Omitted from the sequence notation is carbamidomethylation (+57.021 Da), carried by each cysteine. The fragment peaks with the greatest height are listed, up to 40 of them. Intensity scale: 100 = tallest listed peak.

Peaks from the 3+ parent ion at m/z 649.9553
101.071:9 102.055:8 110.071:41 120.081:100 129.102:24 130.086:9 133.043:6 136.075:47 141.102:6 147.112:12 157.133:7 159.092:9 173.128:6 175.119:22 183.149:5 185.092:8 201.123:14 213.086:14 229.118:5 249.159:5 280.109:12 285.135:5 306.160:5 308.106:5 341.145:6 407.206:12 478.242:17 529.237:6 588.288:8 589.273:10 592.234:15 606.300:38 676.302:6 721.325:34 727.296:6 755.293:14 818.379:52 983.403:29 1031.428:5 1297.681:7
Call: CFFHYIDFPDQATMR (prob. 0.99)
Elemental formula: C89H122N22O24S2
Error: -0.2 ppm
Intensity explained: 83%
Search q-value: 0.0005
Neutral mass: 1946.844 Da
Order taken from the database: C1-F2, F3-H4, I6-D7
Peak annotations: 120.081 = immonium F, 818.379 = y7, 136.075 = immonium Y, 110.071 = immonium H, 606.300 = y5, 721.325 = y6, 983.403 = b7, 175.119 = y1, 478.242 = y4, 592.234 = b4, 213.086 = internal-PD, 755.293 = b5, 201.123 = internal-ID-28, 280.109 = a2, 407.206 = y3, 589.273 = y5-17, 101.071 = immonium Q, 185.092 = internal-PD-28, 588.288 = y5-18, 727.296 = b11-17(2+), 529.237 = internal-HYID, 133.043 = a1, 341.145 = internal-PDQ, 285.135 = internal-FH, 308.106 = b2, 306.160 = y2, 229.118 = internal-ID

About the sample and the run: Proteins were subjected to digestion with trypsin. Spectra were acquired on Q Exactive. Fragments with a clear isotope pattern were recalculated as singly charged ions.